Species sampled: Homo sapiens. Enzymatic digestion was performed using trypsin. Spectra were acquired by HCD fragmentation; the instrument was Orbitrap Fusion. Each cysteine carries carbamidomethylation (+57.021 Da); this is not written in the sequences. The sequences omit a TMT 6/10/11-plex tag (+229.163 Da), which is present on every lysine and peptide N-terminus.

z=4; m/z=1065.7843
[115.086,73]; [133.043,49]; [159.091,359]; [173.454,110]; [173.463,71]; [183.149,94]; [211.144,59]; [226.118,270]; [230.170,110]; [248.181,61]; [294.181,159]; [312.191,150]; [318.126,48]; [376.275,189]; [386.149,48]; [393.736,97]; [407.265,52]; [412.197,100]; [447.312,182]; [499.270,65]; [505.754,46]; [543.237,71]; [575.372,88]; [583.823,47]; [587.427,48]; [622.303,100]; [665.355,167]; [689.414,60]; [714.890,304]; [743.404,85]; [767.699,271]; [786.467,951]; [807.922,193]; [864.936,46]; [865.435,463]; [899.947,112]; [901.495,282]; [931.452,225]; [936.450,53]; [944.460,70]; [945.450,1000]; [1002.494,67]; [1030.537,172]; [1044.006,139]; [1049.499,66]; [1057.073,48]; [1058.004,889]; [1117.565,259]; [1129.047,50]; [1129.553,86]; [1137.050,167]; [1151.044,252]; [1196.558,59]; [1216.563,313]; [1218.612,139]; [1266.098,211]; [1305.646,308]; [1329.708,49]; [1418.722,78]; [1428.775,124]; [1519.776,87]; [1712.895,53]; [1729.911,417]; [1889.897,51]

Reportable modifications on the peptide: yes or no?
The answer is no.

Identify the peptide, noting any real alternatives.
KFCAGGSYVGEDCPQWMVPITISTSEDPNQAK, 99%

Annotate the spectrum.
376.275 -> y1+, 447.312 -> y2+, 575.372 -> y3+, 689.414 -> y4+, 786.467 -> y5+, 393.736 -> y5++, 901.495 -> y6+, 1030.537 -> y7+, 1117.565 -> y8+, 1218.612 -> y9+, 1305.646 -> y10+, 1418.722 -> y11+, 1519.776 -> y12+, 1729.911 -> y14+, 587.427 -> b1+, 583.823 -> b7++, 1329.708 -> b8+, 665.355 -> b8++, 1428.775 -> b9+, 714.890 -> b9++, 743.404 -> b10++, 807.922 -> b11++, 865.435 -> b12++, 1889.897 -> b13+, 945.450 -> b13++, 1058.004 -> b15++, 1151.044 -> b16++, 1216.563 -> b17++, 1266.098 -> b18++, 1712.895 -> y14-NH3+, 936.450 -> b13-H2O++, 1049.499 -> b15-NH3++, 183.149 -> internal-PI-CO, 211.144 -> internal-PI, 226.118 -> internal-PQ, 294.181 -> internal-PIT-H2O, 312.191 -> internal-PIT, 318.126 -> internal-WM, 386.149 -> internal-CPQ, 412.197 -> internal-PQW, 543.237 -> internal-PQWM, 133.043 -> Imm-C(cam), 159.091 -> Imm-W, 230.170 -> intact tag